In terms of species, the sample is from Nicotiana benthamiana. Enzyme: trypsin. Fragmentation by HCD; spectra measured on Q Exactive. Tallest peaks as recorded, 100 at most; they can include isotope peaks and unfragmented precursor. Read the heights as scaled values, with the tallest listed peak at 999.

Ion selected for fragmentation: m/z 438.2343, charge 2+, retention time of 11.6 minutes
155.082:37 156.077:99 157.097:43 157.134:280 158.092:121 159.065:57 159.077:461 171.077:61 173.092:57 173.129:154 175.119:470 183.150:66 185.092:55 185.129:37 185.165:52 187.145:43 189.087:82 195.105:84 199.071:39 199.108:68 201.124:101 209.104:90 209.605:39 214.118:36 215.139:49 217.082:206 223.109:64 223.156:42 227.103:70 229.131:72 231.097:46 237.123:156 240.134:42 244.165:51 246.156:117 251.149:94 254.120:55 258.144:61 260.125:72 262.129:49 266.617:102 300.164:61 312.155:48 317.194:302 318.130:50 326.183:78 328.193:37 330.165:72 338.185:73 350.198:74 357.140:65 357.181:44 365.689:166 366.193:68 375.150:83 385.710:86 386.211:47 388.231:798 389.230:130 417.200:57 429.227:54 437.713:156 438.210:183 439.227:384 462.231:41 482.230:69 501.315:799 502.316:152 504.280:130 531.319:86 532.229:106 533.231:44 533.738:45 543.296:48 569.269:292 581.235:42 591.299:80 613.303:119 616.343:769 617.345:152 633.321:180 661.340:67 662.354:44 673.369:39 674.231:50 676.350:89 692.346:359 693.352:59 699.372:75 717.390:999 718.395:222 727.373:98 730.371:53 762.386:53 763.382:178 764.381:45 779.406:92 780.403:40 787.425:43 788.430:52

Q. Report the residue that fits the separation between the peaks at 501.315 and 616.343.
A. Here the gap is 115.028, a match for aspartate (D) with its residue mass of 115.027.

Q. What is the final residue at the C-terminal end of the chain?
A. Arginine, symbol R.

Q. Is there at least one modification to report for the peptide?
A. Nope.

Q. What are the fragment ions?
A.
  175.12 y1 +R
  246.16 y2 +A
  317.19 y3 +A
  388.23 y4 +A
  501.32 y5 +L
  616.34 y6 +D
  717.39 y7 +T
  788.43 y8 +A
  159.08 b2 +SA
  260.13 b3 +T
  375.15 b4 +D
  158.09 y1-NH3
  229.13 y2-NH3
  300.16 y3-NH3
  385.71 y8-H2O^2+
  357.14 b4-H2O
  429.23 prec-H2O^2+
  155.08 internal AT-H2O
  157.13 internal LA-CO
  173.09 internal AT
  185.13 internal LA
  189.09 internal TD-CO
  199.07 internal TD-H2O
  214.12 internal AAA
  217.08 internal TD
  312.16 internal TDL-H2O
  330.17 internal TDL
  386.21 y8-H2O^2+ 13C
  389.23 y4 13C
  502.32 y5 13C
  617.35 y6 13C
  718.40 y7 13C

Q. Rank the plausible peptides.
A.
- SATDLAAAR, probability 99%

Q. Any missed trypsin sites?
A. No.

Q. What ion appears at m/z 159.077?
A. m/z 159.077: b2, the first 2 residues (SA), charge 1+.

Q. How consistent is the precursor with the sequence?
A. Expected m/z 438.2327; deviation +3.7 ppm.

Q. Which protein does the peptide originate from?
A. Serine/arginine repetitive matrix protein 2 (LOC104225048, A0A1U7W500, Nicotiana sylvestris), residues 474 to 482; the same sequence is also encoded elsewhere (other genes: 2).